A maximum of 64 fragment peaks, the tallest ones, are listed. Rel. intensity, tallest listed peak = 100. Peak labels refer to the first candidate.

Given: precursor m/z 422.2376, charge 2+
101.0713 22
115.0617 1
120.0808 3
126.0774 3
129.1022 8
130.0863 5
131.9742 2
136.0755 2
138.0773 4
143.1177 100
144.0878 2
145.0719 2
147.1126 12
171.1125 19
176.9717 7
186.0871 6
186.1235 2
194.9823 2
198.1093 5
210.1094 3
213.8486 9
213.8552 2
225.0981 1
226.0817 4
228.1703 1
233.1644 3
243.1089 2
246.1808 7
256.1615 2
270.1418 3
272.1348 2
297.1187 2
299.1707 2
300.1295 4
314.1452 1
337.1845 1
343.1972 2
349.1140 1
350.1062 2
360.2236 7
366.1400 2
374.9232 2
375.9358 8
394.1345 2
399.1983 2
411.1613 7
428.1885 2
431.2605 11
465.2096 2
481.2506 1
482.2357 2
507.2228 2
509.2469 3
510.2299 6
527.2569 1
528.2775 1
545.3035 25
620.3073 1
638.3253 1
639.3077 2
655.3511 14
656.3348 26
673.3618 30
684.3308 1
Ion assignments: {"Q immonium": 101.0713, "y1-H2O": 129.1022, "y1-NH3": 130.0863, "a2": 143.1177, "y1": 147.1126, "b2": 171.1125, "int(NA)": 186.0871, "y2-H2O": 228.1703, "int(QN)": 243.1089, "y2": 246.1808, "b3": 299.1707, "int(NAN)": 300.1295, "int(QNA)": 314.1452, "y6^2+": 337.1845, "y3-NH3": 343.1972, "y3": 360.2236, "int(NANV)": 399.1983, "int(QNAN)": 428.1885, "y4": 431.2605, "y5-NH3": 528.2775, "y5": 545.3035, "y6-NH3": 656.3348, "y6": 673.3618}
Sequences that fit:
#1 GLQNANVK: 99%
Mods: none
Formula: C35H62N12O12
Theoretical neutral mass: 842.4610 Da
Error: -0.4 ppm
From protein: Slr0376 protein (slr0376, Q55590)
Residues: 105-112
Taxon: Synechocystis sp.
Measured neutral mass: 842.461 Da
Order not shown by the fragments: G1-L2

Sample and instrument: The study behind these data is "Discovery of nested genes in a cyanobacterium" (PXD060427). The sample was sourced from Synechocystis sp. PCC 6803. Conditions of this sample: strain: PCC 6803 wild type; material: cells; genotype: wild type carrying rhamnose-inducible FLAG-tagged protein plasmid; medium: CD medium, high-density cultivation; time: 24 h after rhamnose induction; extract: anti-FLAG co-immunoprecipitation eluate. Cleaved with trypsin. Acquisition instrument: Q Exactive HF. Fragment m/z values are singly charged equivalents where a charge could be assigned, and as recorded otherwise.